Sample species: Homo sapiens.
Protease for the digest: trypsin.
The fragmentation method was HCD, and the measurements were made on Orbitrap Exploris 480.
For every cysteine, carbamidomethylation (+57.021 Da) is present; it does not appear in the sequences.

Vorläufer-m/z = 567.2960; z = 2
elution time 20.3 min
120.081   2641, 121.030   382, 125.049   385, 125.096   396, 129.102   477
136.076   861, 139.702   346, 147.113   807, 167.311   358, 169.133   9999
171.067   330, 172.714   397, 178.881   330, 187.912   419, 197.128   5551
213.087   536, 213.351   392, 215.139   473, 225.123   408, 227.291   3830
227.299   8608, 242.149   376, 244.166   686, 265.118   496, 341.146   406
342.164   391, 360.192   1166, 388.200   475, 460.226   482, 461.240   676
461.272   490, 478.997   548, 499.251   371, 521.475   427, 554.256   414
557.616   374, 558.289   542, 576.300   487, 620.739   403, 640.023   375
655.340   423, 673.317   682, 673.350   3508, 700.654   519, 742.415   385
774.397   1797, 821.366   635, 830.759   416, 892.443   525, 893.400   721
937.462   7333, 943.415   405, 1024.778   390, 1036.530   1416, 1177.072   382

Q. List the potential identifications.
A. PVYTPDQSVK
ID confidence: confident, 99%
Other contenders: none

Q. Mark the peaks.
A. 129.10: y1-H2O, 136.08: Y immonium, 147.11: y1, 169.13: a2, 197.13: b2, 213.09: int. PD, 265.12: int. YT, 341.15: int. PDQ, 360.19: b3, 460.23: y8-H2O²⁺, 461.24: b4, 461.27: y4, 558.29: b5, 576.30: y5, 655.34: y6-H2O, 673.32: b6, 673.35: y6, 774.40: y7, 937.46: y8, 1036.53: y9

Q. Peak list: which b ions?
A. b2, b3, b4, b5 and b6.